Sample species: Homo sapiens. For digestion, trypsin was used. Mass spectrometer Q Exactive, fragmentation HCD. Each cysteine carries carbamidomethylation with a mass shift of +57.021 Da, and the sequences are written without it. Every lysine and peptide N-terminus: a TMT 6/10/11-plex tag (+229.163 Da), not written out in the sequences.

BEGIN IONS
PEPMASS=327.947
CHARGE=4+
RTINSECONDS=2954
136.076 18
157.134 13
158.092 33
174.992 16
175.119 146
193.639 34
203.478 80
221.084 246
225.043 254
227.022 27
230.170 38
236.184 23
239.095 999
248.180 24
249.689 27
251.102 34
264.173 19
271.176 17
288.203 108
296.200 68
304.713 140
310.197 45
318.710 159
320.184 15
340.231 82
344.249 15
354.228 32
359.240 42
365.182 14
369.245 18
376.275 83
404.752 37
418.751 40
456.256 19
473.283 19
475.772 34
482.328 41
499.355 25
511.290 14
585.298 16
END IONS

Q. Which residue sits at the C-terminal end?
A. Arginine [R].

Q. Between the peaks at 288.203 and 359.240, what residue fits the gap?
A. Spacing 71.037 -> alanine (A), residue mass 71.037.

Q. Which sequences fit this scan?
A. RIHAENAIR (high, 99%)

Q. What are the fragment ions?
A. y1-NH3 = 158.092; y1 = 175.119; b1^2+ = 193.639; tag ion = 230.170; y2-NH3 = 271.176; y2 = 288.203; b3-NH3^2+ = 310.197; b3^2+ = 318.710; b4^2+ = 354.228; y3 = 359.240; b5^2+ = 418.751; y4-NH3 = 456.256; y4 = 473.283; b6^2+ = 475.772; b2-NH3 = 482.328; b2 = 499.355; b7^2+ = 511.290; y5-NH3 = 585.298

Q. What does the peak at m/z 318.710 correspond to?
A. m/z 318.710 is labelled b3^2+, which refers to the first 3 residues (RIH), charge 2+.